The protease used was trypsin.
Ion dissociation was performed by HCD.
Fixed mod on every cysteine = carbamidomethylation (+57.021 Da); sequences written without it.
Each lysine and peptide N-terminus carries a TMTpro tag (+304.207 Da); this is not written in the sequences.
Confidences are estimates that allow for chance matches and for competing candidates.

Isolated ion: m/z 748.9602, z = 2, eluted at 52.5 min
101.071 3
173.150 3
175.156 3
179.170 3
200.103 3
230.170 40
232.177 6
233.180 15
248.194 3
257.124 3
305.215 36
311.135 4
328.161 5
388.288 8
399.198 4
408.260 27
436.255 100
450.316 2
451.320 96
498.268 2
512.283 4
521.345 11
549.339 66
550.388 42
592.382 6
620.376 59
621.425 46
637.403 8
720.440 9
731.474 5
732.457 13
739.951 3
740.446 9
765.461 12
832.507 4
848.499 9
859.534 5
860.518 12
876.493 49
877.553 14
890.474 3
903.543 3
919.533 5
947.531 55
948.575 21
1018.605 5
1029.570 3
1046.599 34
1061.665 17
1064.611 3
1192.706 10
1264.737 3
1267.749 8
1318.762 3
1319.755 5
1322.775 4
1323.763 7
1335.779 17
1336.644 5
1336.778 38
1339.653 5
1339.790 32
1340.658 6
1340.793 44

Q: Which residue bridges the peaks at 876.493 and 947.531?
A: With a residue mass of 71.037, alanine (A) matches the gap of 71.038.

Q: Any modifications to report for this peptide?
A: No, there is none to report.

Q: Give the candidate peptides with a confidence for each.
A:
1. MLAQQAVK 99%

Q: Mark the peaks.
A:
imm. Q: 101.071
AQ internal: 200.103
QQ internal: 257.124
whole tag: 305.215
AQQ internal: 328.161
AQQA internal: 399.198
a1: 408.260
b1: 436.255
y1: 451.320
a2: 521.345
b2: 549.339
y2: 550.388
a3: 592.382
b3: 620.376
y3: 621.425
y4-H2O: 731.474
y4-NH3: 732.457
p-H2O++: 739.951
p-NH3++: 740.446
a5: 848.499
y5-NH3: 860.518
b5: 876.493
a6: 919.533
b6: 947.531
y6: 948.575
a7: 1018.605
b7-NH3: 1029.570
b7: 1046.599
y7: 1061.665

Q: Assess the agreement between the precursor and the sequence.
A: The calculated m/z equals 748.9594; accordingly, the error equals +1.1 ppm.

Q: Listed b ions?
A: b1, b2, b3, b5, b6 and b7.

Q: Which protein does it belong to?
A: Dolichyl-diphosphooligosaccharide--protein glycosyltransferase subunit 2 (RPN2, P04844, Homo sapiens), residues 620 to 627.

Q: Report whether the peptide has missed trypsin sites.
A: Count: 0.